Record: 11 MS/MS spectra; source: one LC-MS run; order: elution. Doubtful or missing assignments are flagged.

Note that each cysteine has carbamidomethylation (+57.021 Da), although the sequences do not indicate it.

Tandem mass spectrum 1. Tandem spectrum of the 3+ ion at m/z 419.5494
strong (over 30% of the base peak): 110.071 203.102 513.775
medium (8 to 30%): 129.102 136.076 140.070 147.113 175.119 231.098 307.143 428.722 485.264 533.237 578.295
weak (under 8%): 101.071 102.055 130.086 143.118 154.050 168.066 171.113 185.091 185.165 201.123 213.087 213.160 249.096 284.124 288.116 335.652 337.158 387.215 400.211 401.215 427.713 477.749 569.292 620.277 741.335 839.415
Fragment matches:
y1 +R	175.12
y3 +PE	401.22
y7^2+	400.21
y9^2+ +LG	485.26
y10^2+ +G	513.78
y11^2+ +E	578.30
b2 +TE	231.10
b3 +G	288.12
b9^2+	428.72
y11-H2O^2+	569.29
b2-H2O	213.09
a2	203.10
internal GL-CO	143.12
internal GL	171.11
immonium E	102.06
Likeliest peptide: TEGLGAGNRPER
ID confidence: secure
Calculated mass: 1255.6269 Da | Mass error: -0.4 ppm | Species: Bacteroides intestinalis

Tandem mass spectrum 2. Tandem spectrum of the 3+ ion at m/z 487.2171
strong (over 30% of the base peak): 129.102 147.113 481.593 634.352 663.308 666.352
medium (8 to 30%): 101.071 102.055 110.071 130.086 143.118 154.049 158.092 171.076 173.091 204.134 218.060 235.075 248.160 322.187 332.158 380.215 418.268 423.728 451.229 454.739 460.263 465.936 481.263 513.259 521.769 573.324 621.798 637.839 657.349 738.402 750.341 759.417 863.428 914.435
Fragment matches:
y2 +FR	322.19
y3 +E	451.23
y5 +PD	663.31
y5^2+	332.16
y6 +S	750.34
y7 +L	863.43
y10^2+ +NQH	621.80
b2 +GC	218.06
y1-NH3	158.09
immonium Q	101.07
immonium E	102.06
immonium H	110.07
Likeliest peptide: GCNQHLSPDEFR
ID confidence: secure
Calculated mass: 1458.6310 Da | Mass error: -1.1 ppm

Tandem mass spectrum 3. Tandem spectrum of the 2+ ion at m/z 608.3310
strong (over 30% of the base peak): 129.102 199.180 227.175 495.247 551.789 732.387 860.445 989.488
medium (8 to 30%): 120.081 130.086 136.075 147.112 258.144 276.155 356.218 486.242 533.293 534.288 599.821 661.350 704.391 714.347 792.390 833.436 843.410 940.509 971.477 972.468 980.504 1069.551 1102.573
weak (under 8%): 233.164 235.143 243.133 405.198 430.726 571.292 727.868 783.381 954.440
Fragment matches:
y1 +K	147.11
y2 +E	276.16
y3 +E	405.20
y4 +K	533.29
y5 +Q	661.35
y6 +A	732.39
y7 +Q	860.45
y7^2+	430.73
y8 +E	989.49
y8^2+	495.25
y9 +L	1102.57
y9^2+	551.79
b2 +IL	227.18
b3 +E	356.22
b8	940.51
b9 +E	1069.55
y1-H2O	129.10
y1-NH3	130.09
y2-H2O	258.14
y8-H2O	971.48
y8-NH3	972.47
y8-H2O^2+	486.24
a2	199.18
parent-NH3^2+	599.82
internal LE	243.13
Likeliest peptide: ILEQAQKEEK
ID confidence: secure
Calculated mass: 1214.6507 Da | Mass error: -2.6 ppm

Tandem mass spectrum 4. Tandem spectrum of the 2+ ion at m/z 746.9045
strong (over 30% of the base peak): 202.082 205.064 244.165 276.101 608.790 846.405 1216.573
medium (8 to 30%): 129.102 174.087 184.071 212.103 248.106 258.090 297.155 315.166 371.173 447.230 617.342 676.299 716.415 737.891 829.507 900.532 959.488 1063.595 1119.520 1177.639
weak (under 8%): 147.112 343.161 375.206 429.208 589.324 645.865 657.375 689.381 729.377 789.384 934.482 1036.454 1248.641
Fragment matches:
y1 +K	147.11
y2 +P	244.17
y3 +M	375.21
y5 +NK	617.34
y6 +V	716.42
y8 +AL	900.53
y9 +Y	1063.60
y10 +N	1177.64
y10^2+	589.32
y11^2+ +I	645.87
y12^2+ +S	689.38
b2 +NS	202.08
b3 +I	315.17
b4 +N	429.21
b11	1248.64
y1-H2O	129.10
b2-H2O	184.07
b3-H2O	297.16
a2	174.09
parent-NH3^2+	737.89
Likeliest peptide: NSINYALVNKMPK isolated at M+1
ID confidence: secure
Calculated mass: 1490.7915 Da

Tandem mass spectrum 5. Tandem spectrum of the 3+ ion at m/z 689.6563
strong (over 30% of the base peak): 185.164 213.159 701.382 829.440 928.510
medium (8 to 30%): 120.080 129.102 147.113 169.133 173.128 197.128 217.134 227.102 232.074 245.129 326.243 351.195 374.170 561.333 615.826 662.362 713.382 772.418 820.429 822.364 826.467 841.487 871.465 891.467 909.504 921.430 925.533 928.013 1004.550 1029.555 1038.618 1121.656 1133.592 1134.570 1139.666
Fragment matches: none made
Likeliest peptide: no reliable match

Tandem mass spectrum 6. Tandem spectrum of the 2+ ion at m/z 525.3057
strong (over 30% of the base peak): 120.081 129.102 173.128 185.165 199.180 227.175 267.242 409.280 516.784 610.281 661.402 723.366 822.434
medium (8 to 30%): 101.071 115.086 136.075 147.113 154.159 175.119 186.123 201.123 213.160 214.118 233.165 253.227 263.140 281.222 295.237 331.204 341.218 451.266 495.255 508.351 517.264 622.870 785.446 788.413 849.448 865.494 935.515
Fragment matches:
y1 +K	147.11
y5	495.26
y6 +D	610.28
y7 +I	723.37
y8 +V	822.43
y9 +L	935.52
b2 +LL	227.18
y1-H2O	129.10
a2	199.18
internal LV-CO	185.17
internal LV	213.16
immonium F	120.08
Likeliest peptide: LLVIDGGFSK isolated at M+1
ID confidence: secure
Calculated mass: 1047.5964 Da | Species: Bacteroides intestinalis

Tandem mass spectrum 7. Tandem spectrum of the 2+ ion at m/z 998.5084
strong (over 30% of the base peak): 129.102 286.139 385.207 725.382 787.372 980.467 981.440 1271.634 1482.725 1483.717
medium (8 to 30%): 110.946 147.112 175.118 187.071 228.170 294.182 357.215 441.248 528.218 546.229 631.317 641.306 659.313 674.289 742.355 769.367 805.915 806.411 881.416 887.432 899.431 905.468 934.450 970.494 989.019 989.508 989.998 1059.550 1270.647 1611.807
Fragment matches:
y1 +K	147.11
y2 +F	294.18
y3 +F	441.25
y7	905.47
y9 +GP	1059.55
y11 +PN[Deamidated]	1271.63
y13 +PD	1483.72
y13^2+	742.36
y14 +K	1611.81
y14^2+	806.41
b2 +GE	187.07
b3 +V	286.14
b4 +V	385.21
b7 +KPD	725.38
y1-H2O	129.10
b15-H2O^2+	769.37
a4	357.22
parent-H2O^2+	989.51
parent-NH3^2+	990.00
internal VK	228.17
Likeliest peptide: GEVVKPDPN[Deamidated]GPTSLYFFK
ID confidence: secure
Calculated mass: 1994.9989 Da | Mass error: +1.7 ppm

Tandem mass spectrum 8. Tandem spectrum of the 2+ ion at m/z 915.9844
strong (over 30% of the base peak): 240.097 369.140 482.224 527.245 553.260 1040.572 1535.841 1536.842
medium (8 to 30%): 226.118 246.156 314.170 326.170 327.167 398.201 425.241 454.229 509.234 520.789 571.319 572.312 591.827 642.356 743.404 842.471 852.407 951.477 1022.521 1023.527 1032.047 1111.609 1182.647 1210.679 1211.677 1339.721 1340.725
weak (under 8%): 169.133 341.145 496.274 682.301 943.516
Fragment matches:
y12	1182.65
y12^2+	591.83
Likeliest peptide: ALQFGMPPTSGIGIGIDR isolated at M+1
ID confidence: outside chance

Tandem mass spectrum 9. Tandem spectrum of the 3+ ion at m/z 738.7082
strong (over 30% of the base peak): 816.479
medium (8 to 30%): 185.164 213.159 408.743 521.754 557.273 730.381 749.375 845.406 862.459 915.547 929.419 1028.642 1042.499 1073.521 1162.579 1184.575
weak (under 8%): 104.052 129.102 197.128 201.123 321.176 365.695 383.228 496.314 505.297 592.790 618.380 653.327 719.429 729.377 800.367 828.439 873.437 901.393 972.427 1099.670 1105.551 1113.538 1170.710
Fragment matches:
y7	730.38
y7^2+	365.70
y8 +D	845.41
y10 +DI	1073.52
y15^2+	828.44
b6-H2O	653.33
immonium M	104.05
Likeliest peptide: ETMPVLEQVLDIDPTNTAAR isolated at M+1
ID confidence: uncertain

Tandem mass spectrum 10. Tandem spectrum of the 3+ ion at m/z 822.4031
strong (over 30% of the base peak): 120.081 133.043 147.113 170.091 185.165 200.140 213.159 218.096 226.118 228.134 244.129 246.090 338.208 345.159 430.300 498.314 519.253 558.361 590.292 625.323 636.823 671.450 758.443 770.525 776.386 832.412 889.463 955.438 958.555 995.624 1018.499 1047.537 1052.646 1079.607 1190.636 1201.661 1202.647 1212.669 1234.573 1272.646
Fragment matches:
y1 +K	147.11
y4 +GLI	430.30
y5 +Q	558.36
y6 +L	671.45
y7 +V	770.53
y10 +PGA	995.62
y10^2+	498.31
y11 +G	1052.65
y12 +C	1212.67
b2 +NM	246.09
b3 +V	345.16
a2	218.10
internal VL-CO	185.17
internal VL	213.16
internal PGA	226.12
internal GAV	228.13
immonium F	120.08
immonium C(cam)	133.04
Likeliest peptide: NMVADGATDFTECGPGAVLQGLIK isolated at M+1
ID confidence: probable
Calculated mass: 2463.1774 Da

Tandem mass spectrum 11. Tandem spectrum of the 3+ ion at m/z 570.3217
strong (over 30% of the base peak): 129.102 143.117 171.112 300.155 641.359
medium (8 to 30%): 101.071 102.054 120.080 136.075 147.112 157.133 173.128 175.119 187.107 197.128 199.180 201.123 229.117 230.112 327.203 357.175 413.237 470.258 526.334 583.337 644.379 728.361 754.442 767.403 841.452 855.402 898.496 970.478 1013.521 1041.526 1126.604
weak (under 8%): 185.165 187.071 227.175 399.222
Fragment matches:
y1 +K	147.11
y3 +PT[Dehydrated]	327.20
y5 +KA	526.33
y6 +D	641.36
y7 +I	754.44
y9 +GS	898.50
y10 +D	1013.52
y11 +L	1126.60
b2 +GI	171.11
b4 +ID	399.22
b5 +A	470.26
b6 +I	583.34
y1-H2O	129.10
a2	143.12
internal SI-CO	173.13
internal DA	187.07
internal II-CO	199.18
internal SI	201.12
internal II	227.18
internal ID	229.12
internal IDA	300.16
internal IIDA	413.24
Likeliest peptide: GIIDAILDGSIDKAPT[Dehydrated]K
ID confidence: probable
Calculated mass: 1707.9407 Da | Mass error: +1.5 ppm

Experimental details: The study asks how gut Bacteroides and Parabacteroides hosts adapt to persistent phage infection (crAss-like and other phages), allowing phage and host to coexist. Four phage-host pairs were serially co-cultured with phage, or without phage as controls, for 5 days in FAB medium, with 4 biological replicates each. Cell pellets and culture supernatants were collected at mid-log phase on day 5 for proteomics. Proteolysis: trypsin. Acquired on Orbitrap Exploris 480 with HCD.